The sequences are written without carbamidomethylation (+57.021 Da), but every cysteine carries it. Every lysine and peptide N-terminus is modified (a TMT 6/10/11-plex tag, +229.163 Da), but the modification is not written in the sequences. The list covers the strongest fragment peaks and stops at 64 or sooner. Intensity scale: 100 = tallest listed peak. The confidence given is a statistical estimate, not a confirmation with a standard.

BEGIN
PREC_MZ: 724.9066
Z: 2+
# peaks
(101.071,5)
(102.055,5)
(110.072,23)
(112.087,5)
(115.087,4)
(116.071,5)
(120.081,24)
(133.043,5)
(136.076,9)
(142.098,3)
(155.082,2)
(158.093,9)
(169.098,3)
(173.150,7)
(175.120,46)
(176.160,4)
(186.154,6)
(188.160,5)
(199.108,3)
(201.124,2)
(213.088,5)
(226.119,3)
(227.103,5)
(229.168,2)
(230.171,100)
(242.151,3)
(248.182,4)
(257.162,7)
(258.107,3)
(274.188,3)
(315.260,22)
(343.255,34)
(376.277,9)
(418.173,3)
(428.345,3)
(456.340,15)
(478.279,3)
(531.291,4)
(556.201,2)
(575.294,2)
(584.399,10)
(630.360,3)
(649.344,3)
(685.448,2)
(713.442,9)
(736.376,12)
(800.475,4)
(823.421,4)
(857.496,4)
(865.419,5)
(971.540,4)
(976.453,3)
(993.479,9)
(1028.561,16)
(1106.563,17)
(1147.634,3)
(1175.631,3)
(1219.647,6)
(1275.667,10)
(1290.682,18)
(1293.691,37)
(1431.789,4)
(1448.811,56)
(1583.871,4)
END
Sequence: LLQESGNGFVR
Probability correct: 99%
Molecular formula: C61[13C]4H106N17[15N]O19
Mass error: +0.0 ppm
Backbone bonds with an ion: 10 of 10
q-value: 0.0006
Source protein: 1-phosphatidylinositol 4,5-bisphosphate phosphodiesterase delta-1 (PLCD1, P51178)
Protein positions: 531-541
Order not shown by the fragments: none
Explained peaks: 175.12 y1 +R, 274.19 y2 +V, 478.28 y4 +GF, 649.34 y6 +GN, 736.38 y7 +S, 865.42 y8 +E, 993.48 y9 +Q, 1106.56 y10 +L, 343.26 b1 +L, 456.34 b2 +L, 584.40 b3 +Q, 713.44 b4 +E, 800.48 b5 +S, 857.50 b6 +G, 971.54 b7 +N, 1028.56 b8 +G, 1175.63 b9 +F, 158.09 y1-NH3, 257.16 y2-NH3, 575.29 y5-NH3, 976.45 y9-NH3, 315.26 a1, 428.35 a2, 685.45 a4, 1147.63 a9, 1448.81 p, 242.15 internal LQ, 101.07 Imm-Q, 102.06 Imm-E, 112.09 Imm-R-NH3, 120.08 Imm-F, 230.17 tag ion

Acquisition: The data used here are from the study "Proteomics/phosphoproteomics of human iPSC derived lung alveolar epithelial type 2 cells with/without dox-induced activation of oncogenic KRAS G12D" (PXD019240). The sample was taken from Homo sapiens. Sample conditions: strain: iPSC line with NKX2-1 GFP and SFTPC tdTomato reporters; material: iPSC-derived alveolar epithelial type 2 cells; genotype: doxycycline-inducible KRAS G12D in AAVS1; extract: whole proteome; tmt mix: doxycycline vs vehicle. Cleavage enzyme: trypsin. Data acquired on Q Exactive HF-X. Charge deconvolution was applied to those fragments whose charge was readable.